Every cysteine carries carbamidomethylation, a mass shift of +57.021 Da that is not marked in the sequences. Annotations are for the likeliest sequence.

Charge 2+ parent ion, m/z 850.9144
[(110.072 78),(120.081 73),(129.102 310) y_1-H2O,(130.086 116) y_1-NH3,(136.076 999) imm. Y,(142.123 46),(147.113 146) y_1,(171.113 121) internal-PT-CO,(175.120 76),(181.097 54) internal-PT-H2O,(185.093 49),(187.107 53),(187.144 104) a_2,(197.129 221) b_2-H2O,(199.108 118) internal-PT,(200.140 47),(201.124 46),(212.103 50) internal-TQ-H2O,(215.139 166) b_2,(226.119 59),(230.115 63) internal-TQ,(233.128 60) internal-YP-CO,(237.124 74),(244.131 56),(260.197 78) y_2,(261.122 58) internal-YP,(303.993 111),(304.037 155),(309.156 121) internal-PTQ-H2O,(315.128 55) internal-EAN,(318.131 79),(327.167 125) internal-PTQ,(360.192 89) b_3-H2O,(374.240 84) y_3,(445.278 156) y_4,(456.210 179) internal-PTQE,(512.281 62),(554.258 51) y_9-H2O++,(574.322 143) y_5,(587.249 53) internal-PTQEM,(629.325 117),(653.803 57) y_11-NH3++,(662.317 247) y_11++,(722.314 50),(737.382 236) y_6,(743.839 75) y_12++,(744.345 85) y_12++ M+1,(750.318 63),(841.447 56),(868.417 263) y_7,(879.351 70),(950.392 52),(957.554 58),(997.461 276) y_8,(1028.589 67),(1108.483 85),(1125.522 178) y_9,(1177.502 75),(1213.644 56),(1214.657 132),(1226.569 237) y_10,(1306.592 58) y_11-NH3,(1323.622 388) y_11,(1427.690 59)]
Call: LTYPTQEMYEANLK (near certain)
Formula: C76H117N17O25S
Calculated monoisotopic mass: 1699.8127 Da
Error: +0.9 ppm
Backbone bonds with an ion: 12 of 13
Protein: Motility accessory factor (HCBAA847_1111, A0AAI8MMJ0)
Location: 479-492
Measured neutral mass: 1699.814 Da

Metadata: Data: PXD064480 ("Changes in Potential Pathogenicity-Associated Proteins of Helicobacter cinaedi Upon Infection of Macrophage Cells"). The origin of the sample is Helicobacter cinaedi CCUG 18818 = ATCC BAA-847. Sample conditions: strain: ATCC BAA-847. Proteolytic enzyme: trypsin. Acquisition was done on Q Exactive HF.